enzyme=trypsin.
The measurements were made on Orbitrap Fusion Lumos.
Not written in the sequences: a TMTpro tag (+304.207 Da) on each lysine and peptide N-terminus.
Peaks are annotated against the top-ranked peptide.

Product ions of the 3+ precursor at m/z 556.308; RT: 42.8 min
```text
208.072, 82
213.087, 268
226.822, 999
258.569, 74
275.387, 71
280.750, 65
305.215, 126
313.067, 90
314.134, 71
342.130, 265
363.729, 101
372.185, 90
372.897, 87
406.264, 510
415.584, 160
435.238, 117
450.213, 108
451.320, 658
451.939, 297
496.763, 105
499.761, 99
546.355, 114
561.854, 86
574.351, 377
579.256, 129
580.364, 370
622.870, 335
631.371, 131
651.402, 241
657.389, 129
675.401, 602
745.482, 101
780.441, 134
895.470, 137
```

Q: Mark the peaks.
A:
451.320,y1
675.401,b4
406.264,b1
574.351,b3
580.364,y2
213.087,internal-PD
342.130,internal-PDQ[Deamidated]
651.402,y3
895.470,y5
780.441,y4
657.389,b4-H2O
305.215,tag ion
546.355,a3
496.763,y6 2+
314.134,internal-TPD

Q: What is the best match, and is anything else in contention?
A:
- TPATPDQ[Deamidated]AEK [firm]

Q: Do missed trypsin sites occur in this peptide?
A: Zero missed sites.

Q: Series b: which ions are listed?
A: b1, b3 and b4.

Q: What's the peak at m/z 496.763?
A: The annotation at m/z 496.763 is y6 2+, which stands for the last 6 residues (PDQAEK), charge 2+.